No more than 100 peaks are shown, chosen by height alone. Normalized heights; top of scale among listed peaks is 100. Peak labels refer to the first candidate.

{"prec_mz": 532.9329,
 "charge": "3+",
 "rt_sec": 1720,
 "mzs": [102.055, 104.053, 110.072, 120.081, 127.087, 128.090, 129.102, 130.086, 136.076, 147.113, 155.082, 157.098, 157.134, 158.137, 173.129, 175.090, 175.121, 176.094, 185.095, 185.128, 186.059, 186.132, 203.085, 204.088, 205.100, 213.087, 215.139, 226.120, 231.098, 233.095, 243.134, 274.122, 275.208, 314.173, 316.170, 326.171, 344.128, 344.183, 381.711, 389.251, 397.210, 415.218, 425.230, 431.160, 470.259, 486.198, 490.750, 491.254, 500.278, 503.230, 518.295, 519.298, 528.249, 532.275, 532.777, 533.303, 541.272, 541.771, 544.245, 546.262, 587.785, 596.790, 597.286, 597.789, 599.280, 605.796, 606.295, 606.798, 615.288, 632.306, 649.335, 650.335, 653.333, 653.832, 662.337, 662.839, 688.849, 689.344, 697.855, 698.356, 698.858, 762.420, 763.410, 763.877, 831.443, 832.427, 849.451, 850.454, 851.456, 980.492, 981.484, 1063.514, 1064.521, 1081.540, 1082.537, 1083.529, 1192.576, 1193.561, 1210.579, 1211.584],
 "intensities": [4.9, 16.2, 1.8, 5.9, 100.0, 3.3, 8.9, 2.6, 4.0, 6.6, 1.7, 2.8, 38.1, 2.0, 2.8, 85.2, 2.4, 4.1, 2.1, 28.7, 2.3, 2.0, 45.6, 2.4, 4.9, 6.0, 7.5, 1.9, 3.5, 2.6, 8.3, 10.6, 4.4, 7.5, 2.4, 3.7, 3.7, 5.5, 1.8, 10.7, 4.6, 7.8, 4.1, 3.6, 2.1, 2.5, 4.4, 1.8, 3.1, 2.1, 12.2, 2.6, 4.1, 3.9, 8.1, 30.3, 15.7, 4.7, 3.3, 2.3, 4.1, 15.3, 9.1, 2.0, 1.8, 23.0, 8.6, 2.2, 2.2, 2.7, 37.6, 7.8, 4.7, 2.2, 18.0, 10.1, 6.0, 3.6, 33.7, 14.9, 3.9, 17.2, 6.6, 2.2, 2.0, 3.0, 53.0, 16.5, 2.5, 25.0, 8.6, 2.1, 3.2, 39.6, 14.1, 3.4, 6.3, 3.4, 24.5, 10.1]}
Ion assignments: 147.113 y1, 275.208 y2, 389.251 y3, 518.295 y4, 649.335 y5, 762.420 y6, 381.711 y6^2, 849.451 y7, 425.230 y7^2, 980.492 y8, 490.750 y8^2, 1081.540 y9, 541.272 y9^2, 1210.579 y10, 605.796 y10^2, 662.337 y11^2, 697.855 y12^2, 203.085 b2, 274.122 b3, 129.102 y1-H2O, 130.086 y1-NH3, 632.306 y5-NH3, 831.443 y7-H2O, 832.427 y7-NH3, 1064.521 y9-NH3, 1192.576 y10-H2O, 1193.561 y10-NH3, 596.790 y10-H2O^2, 653.333 y11-H2O^2, 688.849 y12-H2O^2, 175.090 a2, 157.134 int. AL-CO, 185.128 int. AL, 205.100 int. TM-CO, 213.087 int. ET-H2O, 215.139 int. LE-CO, 231.098 int. ET, 233.095 int. TM, 243.134 int. LE, 314.173 int. ALE, 316.170 int. MAL, 326.171 int. LET-H2O, 344.183 int. LET, 415.218 int. ALET, 503.230 int. MENK, 102.055 imm. E, 104.053 imm. M, 158.137 int. AL-CO 13C, 176.094 a2 13C, 186.132 int. AL 13C, 204.088 b2 13C, 491.254 y8^2 13C, 519.298 y4 13C, 541.771 y9^2 13C, 606.295 y10^2 13C, 606.798 y10^2 13C2, 650.335 y5 13C, 653.832 y11-H2O^2 13C, 662.839 y11^2 13C, 689.344 y12-H2O^2 13C, 698.356 y12^2 13C, 698.858 y12^2 13C2, 850.454 y7 13C, 851.456 y7 13C2, 1082.537 y9 13C, 1211.584 y10 13C
Assignment: AMALETMSIMENKK
Assignment confidence: high
Elemental formula: C66H117N17O22S3
Calculated mass: 1595.7721 Da
Share of listed intensity explained: 77%
Bond coverage: 12 of 13
Organism: Cellulophaga lytica
Order not shown by the fragments: A1-M2

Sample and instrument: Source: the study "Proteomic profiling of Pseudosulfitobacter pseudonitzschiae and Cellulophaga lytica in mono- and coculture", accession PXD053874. Species listed for the study: Cellulophaga lytica and Pseudosulfitobacter pseudonitzschiae. Sample conditions: material: cells from agar colonies; medium: RMAR agar (1.2% agar). The sample was digested using trypsin. Acquired on Orbitrap Exploris 480 with HCD.